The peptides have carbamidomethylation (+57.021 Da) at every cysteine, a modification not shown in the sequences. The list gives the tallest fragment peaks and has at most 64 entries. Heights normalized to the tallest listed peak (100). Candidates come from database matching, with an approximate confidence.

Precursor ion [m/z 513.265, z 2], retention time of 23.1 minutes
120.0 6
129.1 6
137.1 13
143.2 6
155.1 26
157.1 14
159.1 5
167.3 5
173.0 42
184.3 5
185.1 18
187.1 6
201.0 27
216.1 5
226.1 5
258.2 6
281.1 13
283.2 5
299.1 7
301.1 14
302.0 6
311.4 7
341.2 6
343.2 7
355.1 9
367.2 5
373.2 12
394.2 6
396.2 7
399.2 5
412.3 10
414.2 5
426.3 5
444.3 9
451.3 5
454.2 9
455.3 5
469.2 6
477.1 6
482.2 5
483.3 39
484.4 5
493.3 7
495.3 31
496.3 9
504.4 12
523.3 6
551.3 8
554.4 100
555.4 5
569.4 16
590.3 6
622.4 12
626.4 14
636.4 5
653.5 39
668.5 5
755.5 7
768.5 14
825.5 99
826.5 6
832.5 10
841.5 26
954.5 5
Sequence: AEGDVAALNR(+10), probability 0.99
Modifications: a heavy SILAC label on R10; Molecular formula: C35[13C]6H70N10[15N]4O16; Theoretical neutral mass: 1024.5177 Da; Cleavages seen: 9 of 9; Residues the ladder does not order: none
Assigned peaks:
| m/z | ion |
|---|---|
| 167.3 | y1-H2O+ |
| 173.0 | a2+ |
| 185.1 | y1+ |
| 201.0 | b2+ |
| 258.2 | b3+ |
| 299.1 | y2+ |
| 355.1 | b4-H2O+ |
| 373.2 | b4+ |
| 412.3 | y3+ |
| 444.3 | a5+ |
| 454.2 | b5-H2O+ |
| 483.3 | y4+ |
| 484.4 | y4+ iso1 |
| 504.4 | p-H2O++ |
| 554.4 | y5+ |
| 555.4 | y5+ iso1 |
| 636.4 | y6-NH3+ |
| 653.5 | y6+ |
| 768.5 | y7+ |
| 825.5 | y8+ |
| 826.5 | y8+ iso1 |
| 841.5 | b9+ |
| 954.5 | y9+ |

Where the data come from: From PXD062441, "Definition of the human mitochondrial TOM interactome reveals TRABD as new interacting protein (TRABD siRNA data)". Species: Homo sapiens. Sample details: strain: HEK293 Flp-In T-REx; material: whole cell lysate; medium: SILAC DMEM high glucose with 10% dialyzed FBS; time: 72 h after siRNA transfection; silac mix: TRABD siRNA versus non-targeting siRNA. Protein digestion was performed with trypsin. Precursors were fragmented using HCD; instrument: Orbitrap Ascend. The fragment scans are low resolution (about ±0.5 m/z).